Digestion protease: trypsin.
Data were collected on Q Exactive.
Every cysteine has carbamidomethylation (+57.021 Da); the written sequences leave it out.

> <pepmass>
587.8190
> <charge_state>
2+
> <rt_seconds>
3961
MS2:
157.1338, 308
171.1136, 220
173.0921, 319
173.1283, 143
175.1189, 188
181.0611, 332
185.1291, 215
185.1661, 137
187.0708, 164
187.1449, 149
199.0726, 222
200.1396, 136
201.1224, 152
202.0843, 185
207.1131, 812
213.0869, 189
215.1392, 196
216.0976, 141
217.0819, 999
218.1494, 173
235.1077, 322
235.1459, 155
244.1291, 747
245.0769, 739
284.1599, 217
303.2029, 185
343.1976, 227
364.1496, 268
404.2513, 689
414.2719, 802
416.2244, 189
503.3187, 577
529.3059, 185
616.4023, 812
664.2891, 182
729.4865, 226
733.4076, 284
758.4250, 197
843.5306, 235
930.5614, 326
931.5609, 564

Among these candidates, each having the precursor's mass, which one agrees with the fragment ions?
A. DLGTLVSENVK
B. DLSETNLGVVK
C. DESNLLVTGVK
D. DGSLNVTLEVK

The answer is C, DESNLLVTGVK. For the b and y ions, the match counts are 0 for A, 0 for B, 8 for C and 0 for D.

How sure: firm, 99%
Identified fragments: a2 (217.08); y6 (616.40); b2 (245.08); y4 (404.25); y5 (503.32); y9 (930.56); y8 (843.53); y7 (729.49); y3 (303.20)